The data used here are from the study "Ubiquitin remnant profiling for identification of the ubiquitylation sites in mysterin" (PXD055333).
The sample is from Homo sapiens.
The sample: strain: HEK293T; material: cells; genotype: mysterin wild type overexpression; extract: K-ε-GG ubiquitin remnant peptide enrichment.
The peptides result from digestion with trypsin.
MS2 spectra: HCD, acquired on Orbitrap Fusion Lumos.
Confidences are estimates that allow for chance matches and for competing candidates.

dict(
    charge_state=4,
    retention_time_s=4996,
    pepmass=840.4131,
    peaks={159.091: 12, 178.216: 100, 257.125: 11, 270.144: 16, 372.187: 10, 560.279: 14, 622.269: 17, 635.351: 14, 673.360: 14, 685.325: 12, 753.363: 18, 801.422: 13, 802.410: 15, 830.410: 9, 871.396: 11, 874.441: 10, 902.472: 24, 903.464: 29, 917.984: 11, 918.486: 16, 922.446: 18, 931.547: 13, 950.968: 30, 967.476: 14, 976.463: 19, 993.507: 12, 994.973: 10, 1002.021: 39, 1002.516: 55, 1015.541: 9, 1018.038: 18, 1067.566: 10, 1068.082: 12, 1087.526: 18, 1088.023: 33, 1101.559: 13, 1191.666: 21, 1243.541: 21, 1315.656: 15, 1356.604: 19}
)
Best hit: KQDPDTWENELPVSK[+114.0429]YANNLTQLDNGVR
Match confidence: 90%
From protein: Ubiquitin carboxyl-terminal hydrolase 13 (USP13, Q92995)
Residues: 176-203
Species: Homo sapiens
Measured neutral mass: 3357.623 Da
Residues the ladder does not order: K1-D3, P4-T6, E8-E10, P12-N19, D24-R28
What each peak is: 1002.516 y17²⁺+i, 1002.021 y17²⁺, 902.472 y8, 1243.541 b10, 1356.604 b11, 622.269 b10²⁺, 673.360 y6, 560.279 y5, 801.422 y7, 993.507 y17-NH3²⁺, 159.091 Imm-W, 685.325 b6, 871.396 b7, 372.187 b3, 1015.541 y9